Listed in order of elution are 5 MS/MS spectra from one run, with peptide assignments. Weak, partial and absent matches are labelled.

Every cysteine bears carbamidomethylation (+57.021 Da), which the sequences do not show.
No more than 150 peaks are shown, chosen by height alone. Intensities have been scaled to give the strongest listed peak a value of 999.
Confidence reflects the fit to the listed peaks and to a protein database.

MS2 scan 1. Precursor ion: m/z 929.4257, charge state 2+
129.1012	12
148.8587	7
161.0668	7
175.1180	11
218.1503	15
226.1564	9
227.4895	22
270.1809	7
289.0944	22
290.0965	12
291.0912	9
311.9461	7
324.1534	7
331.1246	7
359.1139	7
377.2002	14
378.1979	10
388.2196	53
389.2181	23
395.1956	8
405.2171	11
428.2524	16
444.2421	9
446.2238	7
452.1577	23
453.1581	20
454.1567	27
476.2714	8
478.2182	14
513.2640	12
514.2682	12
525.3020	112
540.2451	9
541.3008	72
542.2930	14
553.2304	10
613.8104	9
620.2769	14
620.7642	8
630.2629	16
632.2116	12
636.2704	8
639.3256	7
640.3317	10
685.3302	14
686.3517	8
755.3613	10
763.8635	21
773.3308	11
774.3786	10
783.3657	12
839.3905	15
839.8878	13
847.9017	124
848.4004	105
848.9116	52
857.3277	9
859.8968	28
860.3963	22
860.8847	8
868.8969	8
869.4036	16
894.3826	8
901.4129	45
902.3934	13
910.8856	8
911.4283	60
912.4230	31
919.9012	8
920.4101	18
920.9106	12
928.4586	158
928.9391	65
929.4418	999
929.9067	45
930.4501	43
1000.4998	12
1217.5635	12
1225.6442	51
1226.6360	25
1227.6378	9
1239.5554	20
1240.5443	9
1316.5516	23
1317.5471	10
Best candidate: SAGDGEDPKTETQPPEAK selected as M+1
Est. probability: 0.70
Next best: something unlisted, 0.30
What each peak is:
  129.1012 y1-H2O
  218.1503 y2
  331.1246 b4
  444.2421 y4
  541.3008 y5
  632.2116 b7
  755.3613 y14-NH3 2+
  763.8635 y14 2+
  920.4101 p-NH3 2+
  920.9106 p-NH3 2+ M+1
  1000.4998 y9
  1225.6442 y11
  1316.5516 b13
  1317.5471 b13 M+1

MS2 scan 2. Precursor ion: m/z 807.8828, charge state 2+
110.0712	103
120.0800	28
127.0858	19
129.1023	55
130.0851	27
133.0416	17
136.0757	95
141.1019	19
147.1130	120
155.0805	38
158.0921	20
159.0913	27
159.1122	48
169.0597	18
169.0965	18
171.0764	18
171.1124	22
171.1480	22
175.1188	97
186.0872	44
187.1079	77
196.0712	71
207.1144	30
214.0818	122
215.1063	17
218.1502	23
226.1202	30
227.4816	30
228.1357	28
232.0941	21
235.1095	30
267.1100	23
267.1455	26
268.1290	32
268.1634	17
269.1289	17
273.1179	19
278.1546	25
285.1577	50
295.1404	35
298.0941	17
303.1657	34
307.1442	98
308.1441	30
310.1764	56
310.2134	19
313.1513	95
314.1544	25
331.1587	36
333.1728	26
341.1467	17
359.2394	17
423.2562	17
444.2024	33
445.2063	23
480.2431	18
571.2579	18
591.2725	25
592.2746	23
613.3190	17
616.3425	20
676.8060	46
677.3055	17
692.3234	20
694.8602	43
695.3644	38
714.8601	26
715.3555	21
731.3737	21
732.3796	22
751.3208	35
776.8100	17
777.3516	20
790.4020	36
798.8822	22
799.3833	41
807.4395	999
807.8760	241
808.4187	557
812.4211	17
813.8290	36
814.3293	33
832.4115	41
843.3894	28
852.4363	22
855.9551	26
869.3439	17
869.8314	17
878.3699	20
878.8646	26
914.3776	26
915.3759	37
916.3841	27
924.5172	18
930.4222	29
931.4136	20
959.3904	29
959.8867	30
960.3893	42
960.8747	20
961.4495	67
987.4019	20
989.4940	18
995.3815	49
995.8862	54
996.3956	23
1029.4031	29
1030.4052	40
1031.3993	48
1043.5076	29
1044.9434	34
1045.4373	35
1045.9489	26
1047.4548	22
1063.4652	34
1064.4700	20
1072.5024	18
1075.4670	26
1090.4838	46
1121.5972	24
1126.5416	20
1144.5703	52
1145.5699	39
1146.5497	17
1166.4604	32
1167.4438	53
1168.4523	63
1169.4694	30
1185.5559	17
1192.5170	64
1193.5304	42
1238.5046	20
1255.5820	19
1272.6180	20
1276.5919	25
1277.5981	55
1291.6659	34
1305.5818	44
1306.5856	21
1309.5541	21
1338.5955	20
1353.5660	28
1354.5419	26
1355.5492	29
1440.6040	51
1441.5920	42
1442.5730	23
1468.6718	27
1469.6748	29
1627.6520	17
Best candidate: DVQQTLSPGDELYK, carrying a sodium ion in place of a proton (+21.982 Da) at an undetermined site
Est. probability: 0.90
Protein: Peptidoglycan recognition protein 1 (PGLYRP1, Q8SPP7); Position in protein: 166-179; Species: Bos taurus
What each peak is:
  129.1023 y1-H2O
  130.0851 y1-NH3
  136.0757 imm. Y
  147.1130 y1
  187.1079 a2
  215.1063 b2
  310.1764 y2
  423.2562 y3
  692.3234 y12-NH3 2+
  798.8822 p-H2O 2+
  799.3833 p-NH3 2+
  843.3894 y7
  930.4222 y8
  1043.5076 y9
  1063.4652 b10
  1064.4700 b10 M+1
  1126.5416 y10-H2O
  1144.5703 y10
  1145.5699 y10 M+1
  1192.5170 b11
  1193.5304 b11 M+1
  1255.5820 y11-NH3
  1272.6180 y11
  1277.5981 a12
  1305.5818 b12
  1306.5856 b12 M+1
  1468.6718 b13
  1469.6748 b13 M+1

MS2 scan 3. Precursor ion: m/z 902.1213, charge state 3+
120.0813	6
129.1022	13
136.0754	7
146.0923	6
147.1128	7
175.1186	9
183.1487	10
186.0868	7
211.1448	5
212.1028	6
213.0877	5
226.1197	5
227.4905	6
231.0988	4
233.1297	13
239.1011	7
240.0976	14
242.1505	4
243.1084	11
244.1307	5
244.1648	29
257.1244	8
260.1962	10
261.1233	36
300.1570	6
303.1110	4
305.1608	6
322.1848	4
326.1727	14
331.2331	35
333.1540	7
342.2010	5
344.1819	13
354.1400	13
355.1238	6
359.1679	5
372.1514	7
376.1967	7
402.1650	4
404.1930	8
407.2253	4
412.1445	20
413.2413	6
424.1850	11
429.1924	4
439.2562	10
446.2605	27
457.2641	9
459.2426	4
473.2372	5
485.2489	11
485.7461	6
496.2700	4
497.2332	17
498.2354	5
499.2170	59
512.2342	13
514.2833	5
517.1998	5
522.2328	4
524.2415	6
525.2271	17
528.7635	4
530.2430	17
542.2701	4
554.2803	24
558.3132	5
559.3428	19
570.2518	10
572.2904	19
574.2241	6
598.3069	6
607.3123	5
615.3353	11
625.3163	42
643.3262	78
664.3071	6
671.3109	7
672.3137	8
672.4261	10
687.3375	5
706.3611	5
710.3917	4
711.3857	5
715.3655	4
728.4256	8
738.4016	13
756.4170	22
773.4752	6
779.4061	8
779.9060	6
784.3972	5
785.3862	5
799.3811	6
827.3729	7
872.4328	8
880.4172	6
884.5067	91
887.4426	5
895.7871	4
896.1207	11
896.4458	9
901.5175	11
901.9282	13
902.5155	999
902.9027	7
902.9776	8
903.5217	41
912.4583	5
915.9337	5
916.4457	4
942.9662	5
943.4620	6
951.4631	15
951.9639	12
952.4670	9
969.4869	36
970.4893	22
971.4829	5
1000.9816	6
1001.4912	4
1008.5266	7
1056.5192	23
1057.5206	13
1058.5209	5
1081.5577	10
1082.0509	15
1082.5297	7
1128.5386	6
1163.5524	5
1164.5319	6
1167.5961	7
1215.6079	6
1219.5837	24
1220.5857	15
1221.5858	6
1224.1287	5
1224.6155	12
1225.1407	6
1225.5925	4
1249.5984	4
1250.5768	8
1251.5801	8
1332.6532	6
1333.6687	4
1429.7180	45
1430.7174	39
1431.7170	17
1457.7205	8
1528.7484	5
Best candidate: QQNGIFIQTDKP[Oxidation]VYSPGQEVHFR
Est. probability: 0.40
Next best: something unlisted, 0.60
What each peak is:
  120.0813 imm. F
  136.0754 imm. Y
  175.1186 y1
  240.0976 b2-NH3
  257.1244 b2
  305.1608 y2-NH3
  322.1848 y2
  344.1819 y5 2+
  354.1400 b3-NH3
  459.2426 y3
  473.2372 internal QTDK
  485.2489 y8 2+
  485.7461 y8 2+ M+1
  524.2415 b5-NH3
  528.7635 y9 2+
  558.3132 y4
  671.3109 b6-NH3
  784.3972 b7-NH3
  872.4328 y7
  896.1207 p-H2O 3+
  912.4583 b8-NH3
  969.4869 y8
  970.4893 y8 M+1
  1000.9816 b18-NH3 2+
  1001.4912 b18-NH3 2+ M+1
  1056.5192 y9
  1057.5206 y9 M+1
  1058.5209 y9 M+2
  1128.5386 b10-NH3
  1167.5961 y20 2+
  1215.6079 y21-H2O 2+
  1219.5837 y10
  1220.5857 y10 M+1
  1221.5858 y10 M+2
  1224.6155 y21 2+

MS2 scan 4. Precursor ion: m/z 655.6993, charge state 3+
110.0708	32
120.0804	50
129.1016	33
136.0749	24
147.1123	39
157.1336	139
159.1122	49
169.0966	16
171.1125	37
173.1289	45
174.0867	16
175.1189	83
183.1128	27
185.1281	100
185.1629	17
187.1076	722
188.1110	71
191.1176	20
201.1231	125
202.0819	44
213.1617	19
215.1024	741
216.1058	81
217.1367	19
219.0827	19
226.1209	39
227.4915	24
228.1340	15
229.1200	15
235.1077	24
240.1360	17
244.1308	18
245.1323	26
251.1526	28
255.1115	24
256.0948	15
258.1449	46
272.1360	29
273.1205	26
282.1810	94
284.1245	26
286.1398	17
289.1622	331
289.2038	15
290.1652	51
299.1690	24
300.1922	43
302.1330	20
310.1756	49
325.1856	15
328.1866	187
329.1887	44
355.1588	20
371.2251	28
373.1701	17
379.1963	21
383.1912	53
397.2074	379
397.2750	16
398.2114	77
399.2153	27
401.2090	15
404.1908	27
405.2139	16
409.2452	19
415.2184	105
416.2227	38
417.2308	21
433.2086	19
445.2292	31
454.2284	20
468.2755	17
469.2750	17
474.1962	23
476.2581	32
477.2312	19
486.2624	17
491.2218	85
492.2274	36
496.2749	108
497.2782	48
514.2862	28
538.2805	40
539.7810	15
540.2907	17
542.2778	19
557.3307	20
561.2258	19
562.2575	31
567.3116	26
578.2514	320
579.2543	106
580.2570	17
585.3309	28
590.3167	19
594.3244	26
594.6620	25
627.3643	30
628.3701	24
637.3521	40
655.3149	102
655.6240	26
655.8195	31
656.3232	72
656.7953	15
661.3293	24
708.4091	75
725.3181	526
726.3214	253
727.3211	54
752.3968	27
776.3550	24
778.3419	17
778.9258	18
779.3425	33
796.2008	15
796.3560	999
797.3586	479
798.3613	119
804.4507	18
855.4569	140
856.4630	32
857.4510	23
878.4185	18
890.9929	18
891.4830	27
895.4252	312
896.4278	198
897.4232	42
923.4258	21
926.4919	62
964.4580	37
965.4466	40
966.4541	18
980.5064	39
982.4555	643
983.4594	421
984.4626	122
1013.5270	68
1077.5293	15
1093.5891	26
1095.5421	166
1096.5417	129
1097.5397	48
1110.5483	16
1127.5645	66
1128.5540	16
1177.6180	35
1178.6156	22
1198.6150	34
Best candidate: ALPQHLKPFETLLSQN[Deamidated]K
Est. probability: 0.30
Next best: something unlisted, 0.70
What each peak is:
  110.0708 imm. H
  120.0804 imm. F
  129.1016 y1-H2O
  147.1123 y1
  157.1336 a2
  185.1281 b2
  244.1308 y2-H2O
  282.1810 b3
  373.1701 y3-NH3
  477.2312 y4
  590.3167 y5
  594.3244 y15 3+
  594.6620 y15 3+ M+1
  804.4507 y7
  890.9929 y15 2+
  1177.6180 y10
  1178.6156 y10 M+1

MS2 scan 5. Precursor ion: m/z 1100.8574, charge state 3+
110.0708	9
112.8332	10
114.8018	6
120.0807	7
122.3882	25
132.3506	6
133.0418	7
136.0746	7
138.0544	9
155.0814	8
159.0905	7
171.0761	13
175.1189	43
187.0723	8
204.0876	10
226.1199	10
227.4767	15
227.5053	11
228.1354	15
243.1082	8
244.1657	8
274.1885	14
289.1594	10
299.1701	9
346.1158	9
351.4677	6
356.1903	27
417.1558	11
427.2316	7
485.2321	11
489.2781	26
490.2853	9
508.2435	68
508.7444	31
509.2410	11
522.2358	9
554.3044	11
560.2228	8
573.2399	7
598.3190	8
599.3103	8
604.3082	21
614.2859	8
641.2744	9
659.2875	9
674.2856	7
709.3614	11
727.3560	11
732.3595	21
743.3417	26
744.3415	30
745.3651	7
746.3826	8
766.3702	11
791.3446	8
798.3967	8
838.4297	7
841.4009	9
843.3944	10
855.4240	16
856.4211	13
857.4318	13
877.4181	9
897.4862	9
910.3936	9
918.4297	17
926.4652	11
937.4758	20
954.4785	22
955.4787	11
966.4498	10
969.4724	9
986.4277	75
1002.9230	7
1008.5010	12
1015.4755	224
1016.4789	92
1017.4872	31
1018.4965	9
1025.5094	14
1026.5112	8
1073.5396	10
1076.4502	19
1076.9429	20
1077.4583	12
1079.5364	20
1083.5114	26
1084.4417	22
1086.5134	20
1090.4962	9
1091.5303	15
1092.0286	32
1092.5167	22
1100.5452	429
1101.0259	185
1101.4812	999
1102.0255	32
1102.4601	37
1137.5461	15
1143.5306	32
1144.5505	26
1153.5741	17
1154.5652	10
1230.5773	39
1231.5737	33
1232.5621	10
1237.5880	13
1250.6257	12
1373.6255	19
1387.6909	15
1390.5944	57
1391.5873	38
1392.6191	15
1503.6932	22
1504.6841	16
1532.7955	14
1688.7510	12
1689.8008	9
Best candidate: LNQLEEQVAGAVQACGQLCSGAPGEQDSQVR selected as M+1
Est. probability: 0.95
Monoisotopic mass: 3298.5307 Da; Explained intensity: 32%; Protein: EMILIN-1 (EMILIN1, E1BLS8); Position in protein: 474-504; Species: Bos taurus; Order taken from the database: L1-N2, L4-E5, G10-A11, V12-C15, G16-Q17, G24-E25, S28-Q29
What each peak is:
  133.0418 imm. C(cam)
  155.0814 internal PG
  175.1189 y1
  187.0723 internal GE
  226.1199 internal GAP
  228.1354 b2
  243.1082 internal NQ
  274.1885 y2
  299.1701 internal QVA
  346.1158 internal CGQ
  356.1903 b3
  417.1558 internal QACG
  485.2321 internal NQLE
  489.2781 y4
  490.2853 y4 M+1
  508.2435 y9 2+
  508.7444 y9 2+ M+1
  598.3190 b5
  604.3082 y5
  709.3614 b6-H2O
  727.3560 b6
  732.3595 y6
  743.3417 y14-H2O 2+
  843.3944 y7-H2O
  855.4240 b7
  856.4211 b7 M+1
  857.4318 b7 M+2
  918.4297 y8
  937.4758 b8-NH3
  954.4785 b8
  955.4787 b8 M+1
  1008.5010 b9-NH3
  1015.4755 y9
  1016.4789 y9 M+1
  1017.4872 y9 M+2
  1018.4965 y9 M+3
  1025.5094 b9
  1026.5112 b9 M+1
  1086.5134 y10
  1143.5306 y11
  1153.5741 b11
  1230.5773 y12
  1231.5737 y12 M+1
  1390.5944 y13
  1391.5873 y13 M+1
  1503.6932 y14
  1504.6841 y14 M+1
  1688.7510 y16

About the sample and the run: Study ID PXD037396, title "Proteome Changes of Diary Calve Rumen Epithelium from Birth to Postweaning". Source species: Bos taurus. Experimental condition: strain: Holstein; material: rumen epithelium. For digestion, trypsin was used. Mass spectrometer: Q Exactive HF. Fragmentation method: HCD.